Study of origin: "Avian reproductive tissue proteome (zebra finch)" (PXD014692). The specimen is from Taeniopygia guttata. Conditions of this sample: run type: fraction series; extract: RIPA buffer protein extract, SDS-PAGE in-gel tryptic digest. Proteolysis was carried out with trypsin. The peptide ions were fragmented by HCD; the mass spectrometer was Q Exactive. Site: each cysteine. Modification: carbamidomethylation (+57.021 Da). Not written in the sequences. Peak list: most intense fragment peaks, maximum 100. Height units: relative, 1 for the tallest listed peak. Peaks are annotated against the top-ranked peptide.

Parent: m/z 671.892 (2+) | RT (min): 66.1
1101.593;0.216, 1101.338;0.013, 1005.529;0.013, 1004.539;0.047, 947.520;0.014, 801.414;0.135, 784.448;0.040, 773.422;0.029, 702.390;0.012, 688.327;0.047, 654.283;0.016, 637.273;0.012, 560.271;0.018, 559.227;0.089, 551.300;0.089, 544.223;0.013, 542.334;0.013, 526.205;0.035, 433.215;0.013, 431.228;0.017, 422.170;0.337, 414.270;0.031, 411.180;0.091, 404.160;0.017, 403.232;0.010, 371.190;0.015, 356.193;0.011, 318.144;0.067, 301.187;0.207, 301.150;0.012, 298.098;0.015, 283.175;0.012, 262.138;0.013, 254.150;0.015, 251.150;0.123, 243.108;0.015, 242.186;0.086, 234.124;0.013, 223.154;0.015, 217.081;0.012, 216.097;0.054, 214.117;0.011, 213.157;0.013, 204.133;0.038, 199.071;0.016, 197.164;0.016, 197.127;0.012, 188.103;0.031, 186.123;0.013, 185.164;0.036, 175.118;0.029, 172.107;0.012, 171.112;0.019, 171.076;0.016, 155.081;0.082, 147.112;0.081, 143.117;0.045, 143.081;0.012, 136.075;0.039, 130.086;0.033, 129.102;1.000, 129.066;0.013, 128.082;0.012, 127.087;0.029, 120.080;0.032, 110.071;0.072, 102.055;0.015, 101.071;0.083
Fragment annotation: 101.071 (Q immonium), 102.055 (E immonium), 129.102 (y1-18), 130.086 (y1-17), 136.075 (Y immonium), 147.112 (y1), 186.123 (y2-18), 204.133 (y2), 242.186 (b2), 283.175 (y3-18), 301.187 (y3), 318.144 (int. PGY), 371.190 (int. LEQ), 414.270 (y4), 431.228 (int. PGYL), 542.334 (y5), 551.300 (y10^2), 560.271 (int. PGYLE), 688.327 (int. PGYLEQ), 784.448 (y7), 947.520 (y8), 1004.539 (y9), 1101.593 (y10)
Leading candidate: LKPGYLEQLPGK
P(correct): 0.99
Competing matches: none found
Mods: none | Calculated mass: 1341.7656 Da | Taxon: Taeniopygia guttata | Neutral mass: 1341.769 Da | Order not shown by the fragments: L1-K2, L6-E7